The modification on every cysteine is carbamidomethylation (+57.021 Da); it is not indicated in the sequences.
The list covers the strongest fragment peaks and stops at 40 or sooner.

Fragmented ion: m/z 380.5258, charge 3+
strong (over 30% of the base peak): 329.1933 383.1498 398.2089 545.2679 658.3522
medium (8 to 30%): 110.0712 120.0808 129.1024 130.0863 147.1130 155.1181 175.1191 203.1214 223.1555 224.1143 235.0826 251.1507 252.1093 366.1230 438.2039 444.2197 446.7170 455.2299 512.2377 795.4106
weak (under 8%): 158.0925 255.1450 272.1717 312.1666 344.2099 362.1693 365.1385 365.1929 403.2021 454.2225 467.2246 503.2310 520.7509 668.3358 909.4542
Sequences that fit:
#1 VMNHITDGPR, probability 99%
Modified residues: none | Chemical formula: C47H78N16O15S | Theoretical neutral mass: 1138.5553 Da | Matched intensity: 76% | Cleavages seen: 9 of 9 | Protein: E3 ubiquitin-protein ligase RNF213 (RNF213, Q63HN8) | Residues: 510-519 | Species: Homo sapiens | Precursor neutral mass: 1138.556 Da | Residues whose order the peaks leave open: none
Ions assigned: 110.07 is immonium H, 158.09 is y1-NH3, 175.12 is y1, 203.12 is a2, 223.16 is int. HI-CO, 224.11 is int. NH-CO, 251.15 is int. HI, 252.11 is int. NH, 255.15 is y2-NH3, 272.17 is y2, 312.17 is y3-NH3, 329.19 is y3, 365.19 is int. NHI, 383.15 is int. MNH, 398.21 is y7 2+, 444.22 is y4, 446.72 is y8-NH3 2+, 455.23 is y8 2+, 467.22 is int. HITD, 512.24 is y9-NH3 2+, 520.75 is y9 2+, 545.27 is y5, 658.35 is y6, 795.41 is y7, 909.45 is y8

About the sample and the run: The sample derives from Homo sapiens. Recorded for this sample: clinical group: histologically normal; time: adult; material: natural killer cells; extract: SDS-PAGE gel protein fractionation; method: gel fractionation, LTQ Orbitrap Elite; fraction: 04. Digestion: trypsin. The technique used to fragment the peptides was HCD.